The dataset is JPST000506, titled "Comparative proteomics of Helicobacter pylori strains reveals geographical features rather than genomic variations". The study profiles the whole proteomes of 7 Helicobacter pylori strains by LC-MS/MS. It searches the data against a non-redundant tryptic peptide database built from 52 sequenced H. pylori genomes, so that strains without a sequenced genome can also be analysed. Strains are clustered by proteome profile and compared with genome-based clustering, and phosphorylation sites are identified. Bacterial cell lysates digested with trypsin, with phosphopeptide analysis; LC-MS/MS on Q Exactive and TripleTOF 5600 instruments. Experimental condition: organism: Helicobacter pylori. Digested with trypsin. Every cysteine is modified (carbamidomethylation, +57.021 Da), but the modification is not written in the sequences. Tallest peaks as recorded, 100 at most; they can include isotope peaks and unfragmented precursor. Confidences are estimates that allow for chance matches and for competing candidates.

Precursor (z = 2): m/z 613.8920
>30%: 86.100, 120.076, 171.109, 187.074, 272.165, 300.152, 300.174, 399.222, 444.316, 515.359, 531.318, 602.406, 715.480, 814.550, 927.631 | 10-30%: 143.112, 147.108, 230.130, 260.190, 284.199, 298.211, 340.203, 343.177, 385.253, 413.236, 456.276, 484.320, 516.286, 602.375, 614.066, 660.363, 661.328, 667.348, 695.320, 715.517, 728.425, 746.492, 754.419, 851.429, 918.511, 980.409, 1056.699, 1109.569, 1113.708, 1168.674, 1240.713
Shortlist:
- LGELVISALALK - near certain
Mods: none; Molecular formula: C57H103N13O16; Theoretical neutral mass: 1225.7646 Da; Mass error: +4.0 ppm; Intensity explained: 40%; Bond coverage: 7 of 11; Residues the ladder does not order: I6-S7, L9-K12
Fragment assignments: 86.100 -> imm L/I, 171.109 -> b2, 272.165 -> a3, 300.152 -> b3, 413.236 -> b4, 444.316 -> y4, 515.359 -> y5, 715.480 -> y7, 814.550 -> y8, 927.631 -> y9, 1113.708 -> y11